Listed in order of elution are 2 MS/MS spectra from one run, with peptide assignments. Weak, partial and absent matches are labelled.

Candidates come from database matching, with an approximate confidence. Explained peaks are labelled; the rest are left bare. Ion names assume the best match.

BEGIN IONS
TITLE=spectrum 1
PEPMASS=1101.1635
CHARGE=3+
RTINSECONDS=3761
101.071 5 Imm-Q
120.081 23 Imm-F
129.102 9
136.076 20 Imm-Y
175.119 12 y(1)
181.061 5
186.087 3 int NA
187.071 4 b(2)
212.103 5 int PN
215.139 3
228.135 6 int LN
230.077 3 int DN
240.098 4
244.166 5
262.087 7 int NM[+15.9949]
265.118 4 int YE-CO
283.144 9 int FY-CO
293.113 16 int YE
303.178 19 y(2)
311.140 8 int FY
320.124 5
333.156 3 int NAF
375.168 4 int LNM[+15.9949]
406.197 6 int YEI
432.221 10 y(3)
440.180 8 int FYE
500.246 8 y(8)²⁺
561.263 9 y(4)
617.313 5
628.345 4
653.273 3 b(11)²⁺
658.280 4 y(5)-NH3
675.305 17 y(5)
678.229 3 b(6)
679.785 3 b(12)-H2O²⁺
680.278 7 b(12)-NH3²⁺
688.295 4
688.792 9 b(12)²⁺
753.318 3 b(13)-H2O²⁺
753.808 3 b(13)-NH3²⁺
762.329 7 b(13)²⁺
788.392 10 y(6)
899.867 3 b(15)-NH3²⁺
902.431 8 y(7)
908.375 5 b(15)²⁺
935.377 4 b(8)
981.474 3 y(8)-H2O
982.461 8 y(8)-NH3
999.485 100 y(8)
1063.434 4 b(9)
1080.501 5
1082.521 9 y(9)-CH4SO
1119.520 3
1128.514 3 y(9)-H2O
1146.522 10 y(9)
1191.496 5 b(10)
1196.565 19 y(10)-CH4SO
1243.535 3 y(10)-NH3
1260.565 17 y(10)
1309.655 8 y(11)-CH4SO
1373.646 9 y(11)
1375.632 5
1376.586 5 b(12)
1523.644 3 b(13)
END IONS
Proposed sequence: ADNN[+0.9840]FN[+0.9840]KEQQNAFYEILNM[+15.9949]PNLNEEQR
Probability correct: 0.35
Could also be: ADN[+0.9840]NFN[+0.9840]KEQQNAFYEILNM[+15.9949]PNLNEEQR [0.30]; ADN[+0.9840]N[+0.9840]FNKEQQNAFYEILNM[+15.9949]PNLNEEQR [0.25]

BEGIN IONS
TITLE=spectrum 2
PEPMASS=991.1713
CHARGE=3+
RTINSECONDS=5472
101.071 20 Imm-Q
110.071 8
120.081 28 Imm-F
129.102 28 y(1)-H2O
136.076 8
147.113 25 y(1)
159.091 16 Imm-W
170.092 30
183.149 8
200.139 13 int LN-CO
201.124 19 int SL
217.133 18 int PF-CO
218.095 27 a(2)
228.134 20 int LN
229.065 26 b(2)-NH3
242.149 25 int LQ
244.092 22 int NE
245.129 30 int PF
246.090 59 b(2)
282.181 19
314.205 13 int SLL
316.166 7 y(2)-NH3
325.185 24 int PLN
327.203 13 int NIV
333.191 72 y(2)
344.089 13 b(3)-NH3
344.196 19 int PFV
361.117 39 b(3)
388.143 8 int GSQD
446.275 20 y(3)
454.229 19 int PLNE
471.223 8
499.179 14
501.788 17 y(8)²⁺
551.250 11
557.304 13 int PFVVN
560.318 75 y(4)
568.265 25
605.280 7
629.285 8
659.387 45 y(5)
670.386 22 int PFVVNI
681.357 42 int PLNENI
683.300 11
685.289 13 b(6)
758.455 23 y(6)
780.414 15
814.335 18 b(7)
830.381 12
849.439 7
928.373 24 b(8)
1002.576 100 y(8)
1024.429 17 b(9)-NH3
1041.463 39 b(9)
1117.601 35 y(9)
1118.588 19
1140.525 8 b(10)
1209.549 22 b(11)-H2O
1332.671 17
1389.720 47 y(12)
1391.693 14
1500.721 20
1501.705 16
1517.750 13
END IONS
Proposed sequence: NMDPLNENIVSLLQGSQDPFVVNIWK with an M+1 precursor
Probability correct: 0.95
Mods: none
Order not fixed by the main ion series: N1-M2, P4-N6, S11-Q14, G15-Q17, P19-F20

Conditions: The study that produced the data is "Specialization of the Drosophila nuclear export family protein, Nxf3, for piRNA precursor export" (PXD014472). The origin of the sample is Drosophila melanogaster. The study asks how piRNA precursors from dual-strand clusters in Drosophila ovaries are exported from the nucleus, and identifies Bootlegger and Nxf3 as required factors. Nxf3 was immunoprecipitated from wild-type ovaries and its co-purifying proteins were identified by mass spectrometry. Ovaries from about 100 w1118 flies lysed in RIPA buffer, Nxf3 immunoprecipitated with an antibody on protein A/G magnetic beads, trypsin-digested on beads, analysed on a Q Exactive HF and searched with SequestHT in Proteome Discoverer 2.2. Digest: trypsin. Fragmentation was carried out by HCD, with Q Exactive HF as the instrument.